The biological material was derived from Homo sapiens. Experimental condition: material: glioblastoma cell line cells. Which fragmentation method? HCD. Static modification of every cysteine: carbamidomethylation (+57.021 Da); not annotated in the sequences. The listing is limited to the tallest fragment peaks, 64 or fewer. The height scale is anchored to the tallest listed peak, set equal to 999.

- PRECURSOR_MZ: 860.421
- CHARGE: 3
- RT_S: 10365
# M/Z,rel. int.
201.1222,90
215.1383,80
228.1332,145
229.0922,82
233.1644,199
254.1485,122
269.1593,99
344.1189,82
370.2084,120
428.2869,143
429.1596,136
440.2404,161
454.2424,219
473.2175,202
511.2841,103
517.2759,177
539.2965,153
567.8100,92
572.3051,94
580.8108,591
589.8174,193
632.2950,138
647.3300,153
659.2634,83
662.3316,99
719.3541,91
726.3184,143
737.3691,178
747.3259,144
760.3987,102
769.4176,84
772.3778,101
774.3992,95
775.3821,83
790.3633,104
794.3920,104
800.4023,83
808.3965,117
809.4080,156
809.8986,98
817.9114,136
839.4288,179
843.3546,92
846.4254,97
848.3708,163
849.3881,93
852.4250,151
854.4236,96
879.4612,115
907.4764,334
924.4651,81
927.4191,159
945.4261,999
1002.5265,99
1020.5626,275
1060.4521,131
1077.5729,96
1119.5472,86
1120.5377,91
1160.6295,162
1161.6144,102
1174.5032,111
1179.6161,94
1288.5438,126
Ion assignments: y2 +LH (269.1593), y3 +T (370.2084), y4 +F (517.2759), y5 +D (632.2950), y6 +D (747.3259), y7 +T (848.3708), y8 +P (945.4261), y8²⁺ (473.2175), y9 +D (1060.4521), y10 +N (1174.5032), y11 +N (1288.5438), b6 (737.3691), b7 +G (794.3920), b8 +L (907.4764), b8²⁺ (454.2424), b9 +L (1020.5626), b10 +G (1077.5729), b10²⁺ (539.2965), b11²⁺ +T (589.8174), b14²⁺ +LNN (760.3987), b15²⁺ +D (817.9114), y8-H2O (927.4191), b6-H2O (719.3541), b11-H2O (1160.6295), b11-H2O²⁺ (580.8108), b15-NH3²⁺ (809.4080), a2 (233.1644), prec-H2O³⁺ (854.4236), internal-LT (215.1383), internal-LN (228.1332), internal-NN (229.0922), internal-NND (344.1189), internal-DPTD (429.1596)
Peptide matches:
  FLTHTHGLLGTLNNDPTDDFTLH (0.99)
Modified residues: none
Formula: C115H171N31O37
Monoisotopic mass: 2578.2452 Da
Explained intensity: 65%
Bonds covered: 16 of 22
Source protein: Sushi domain-containing protein 2 (SUSD2, Q9UGT4)
Position in protein: 588-610
Neutral mass: 2578.241 Da